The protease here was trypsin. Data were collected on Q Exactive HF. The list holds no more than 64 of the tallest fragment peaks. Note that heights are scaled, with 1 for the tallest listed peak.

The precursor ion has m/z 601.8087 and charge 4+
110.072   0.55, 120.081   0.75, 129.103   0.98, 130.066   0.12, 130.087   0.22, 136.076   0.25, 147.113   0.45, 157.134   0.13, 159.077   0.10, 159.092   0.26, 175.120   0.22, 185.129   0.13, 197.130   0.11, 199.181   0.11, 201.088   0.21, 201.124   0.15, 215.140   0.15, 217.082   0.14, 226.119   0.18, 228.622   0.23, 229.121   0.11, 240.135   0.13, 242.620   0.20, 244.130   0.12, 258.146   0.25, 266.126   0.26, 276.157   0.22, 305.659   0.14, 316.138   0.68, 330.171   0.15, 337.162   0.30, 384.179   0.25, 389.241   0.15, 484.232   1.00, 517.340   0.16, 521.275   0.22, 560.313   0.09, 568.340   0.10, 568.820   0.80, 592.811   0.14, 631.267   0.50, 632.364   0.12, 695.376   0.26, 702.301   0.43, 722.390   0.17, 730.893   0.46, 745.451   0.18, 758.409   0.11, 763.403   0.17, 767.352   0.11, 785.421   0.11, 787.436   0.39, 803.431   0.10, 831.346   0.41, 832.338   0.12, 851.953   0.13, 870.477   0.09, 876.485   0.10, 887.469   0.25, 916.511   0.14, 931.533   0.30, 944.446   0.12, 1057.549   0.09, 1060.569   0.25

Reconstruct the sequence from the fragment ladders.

The precursor is at m/z 601.8087, its charge is 4+, and its neutral mass is 2403.206 Da.

y ions: C-terminus first, starting mass water plus a proton (19.018):
y1 147.113: +128.095 = K
y2 276.157: +129.044 = E
y3 389.241: +113.084 = L/I
y4 517.340: +128.099 = K
y5 632.364: +115.024 = D
y6 745.451: +113.087 = L/I
y7 931.533: +186.082 = W
y8 1060.569: +129.036 = E
From the last y ion to the whole peptide (MH+): 1343.64 = an unassigned stretch

b ladder, starting at 1.007 for a proton, read from the N-terminus:
b2 266.126: +265.119 = tentatively H + Q, order unknown
b3 337.162: +71.036 = A
b4 484.232: +147.070 = F
b5 631.267: +147.035 = M(+15.99)
b6 702.301: +71.034 = A
b7 831.346: +129.045 = E

Joining the ladders at b 831.346 and y 1060.569: 513.31 = an unassigned stretch

Sequence with mass gaps: <gap 265.119>AFM(ox)AE<gap 513.31>EWLDKLEK. Any L could be I.

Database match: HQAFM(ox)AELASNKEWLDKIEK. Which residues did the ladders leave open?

265.119: HQ, 265.117 by calculation
513.31: LASNK, 513.291 by calculation
The whole peptide comes to 2403.189 Da, against 2403.206 measured.

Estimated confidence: 0.99
Fragment annotation: 484.232 [b4], 129.103 [y1-H2O], 120.081 [imm(F)], 316.138 [b5^2], 110.072 [imm(H)], 631.267 [b5], 730.893 [y12^2], 147.113 [y1], 702.301 [b6], 831.346 [b7], 787.436 [y13^2], 931.533 [y7], 337.162 [b3], 159.092 [imm(W)], 695.376 [y11^2], 266.126 [b2], 258.146 [y2-H2O], 1060.569 [y8], 887.469 [y15^2], 130.087 [y1-NH3], 276.157 [y2], 201.088 [internal AE], 242.620 [b4^2], 745.451 [y6], 517.340 [y4], 201.124 [internal LD-CO], 389.241 [y3], 851.953 [y14^2], 157.134 [internal LA-CO], 185.129 [internal LA], 632.364 [y5], 244.130 [internal DK], 229.121 [internal LD], 767.352 [b7-CH4SO], 159.077 [internal AS]